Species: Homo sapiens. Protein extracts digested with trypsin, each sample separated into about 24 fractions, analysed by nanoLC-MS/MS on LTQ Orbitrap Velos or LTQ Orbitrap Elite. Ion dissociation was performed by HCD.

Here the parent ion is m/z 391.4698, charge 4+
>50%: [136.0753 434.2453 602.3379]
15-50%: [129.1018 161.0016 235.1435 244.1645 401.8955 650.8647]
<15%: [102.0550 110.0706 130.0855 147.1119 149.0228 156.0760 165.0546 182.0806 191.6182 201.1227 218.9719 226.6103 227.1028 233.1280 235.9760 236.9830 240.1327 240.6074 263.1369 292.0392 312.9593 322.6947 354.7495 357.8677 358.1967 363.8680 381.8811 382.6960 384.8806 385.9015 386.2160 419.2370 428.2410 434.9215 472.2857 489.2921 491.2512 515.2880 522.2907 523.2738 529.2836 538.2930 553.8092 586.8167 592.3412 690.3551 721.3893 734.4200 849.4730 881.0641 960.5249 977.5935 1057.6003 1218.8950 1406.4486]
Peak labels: 102.0550 is imm. E, 129.1018 is y1-H2O, 130.0855 is y1-NH3, 136.0753 is imm. Y, 147.1119 is y1, 227.1028 is internal-PE, 235.1435 is a2, 244.1645 is y2, 263.1369 is b2, 386.2160 is b10+++, 401.8955 is y10+++, 434.2453 is y11+++, 489.2921 is y8++, 553.8092 is y9++, 592.3412 is y5, 602.3379 is y10++, 650.8647 is y11++, 721.3893 is y6, 849.4730 is y7
Peptide call: VYPPEKKEKGYPK (very high)
Modifications: none
Theoretical neutral mass: 1561.8504 Da
Precursor mass error: -0.2 ppm
Intensity explained: 61%
Cleavages seen: 10 of 12
Taxon: Homo sapiens
Measured neutral mass: 1561.850 Da
Residues whose order the peaks leave open: V1-Y2, K9-G10